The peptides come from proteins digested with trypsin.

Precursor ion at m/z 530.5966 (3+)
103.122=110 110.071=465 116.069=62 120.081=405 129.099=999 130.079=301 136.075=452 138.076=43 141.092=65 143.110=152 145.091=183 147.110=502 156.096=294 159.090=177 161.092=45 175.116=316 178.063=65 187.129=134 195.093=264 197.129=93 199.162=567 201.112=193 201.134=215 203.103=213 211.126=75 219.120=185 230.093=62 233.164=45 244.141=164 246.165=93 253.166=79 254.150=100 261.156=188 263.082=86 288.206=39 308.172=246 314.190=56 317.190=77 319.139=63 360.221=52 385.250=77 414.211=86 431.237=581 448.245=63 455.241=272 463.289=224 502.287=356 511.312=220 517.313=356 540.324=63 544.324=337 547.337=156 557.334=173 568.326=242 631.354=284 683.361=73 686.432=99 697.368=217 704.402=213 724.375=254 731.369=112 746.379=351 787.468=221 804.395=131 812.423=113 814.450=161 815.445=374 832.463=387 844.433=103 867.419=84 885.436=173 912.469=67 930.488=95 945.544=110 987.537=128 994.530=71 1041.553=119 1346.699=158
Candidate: GHLFIEM(ox)DSINAAR - very strong, 99%
Mods: oxidation on M7 | Matched intensity: 25% | Cleavages seen: 9 of 13 | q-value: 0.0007 | Order not shown by the fragments: G1-L3, A12-R14
Fragment annotation: y3 = 317.190; y4 = 431.237; y5 = 544.324; y6 = 631.354; y7 = 746.379; b3 = 308.172; b4 = 455.241; b5 = 568.326; b6 = 697.368; y4-NH3 = 414.211; b4-H2O^2 = 219.120; immonium H = 110.071; immonium F = 120.081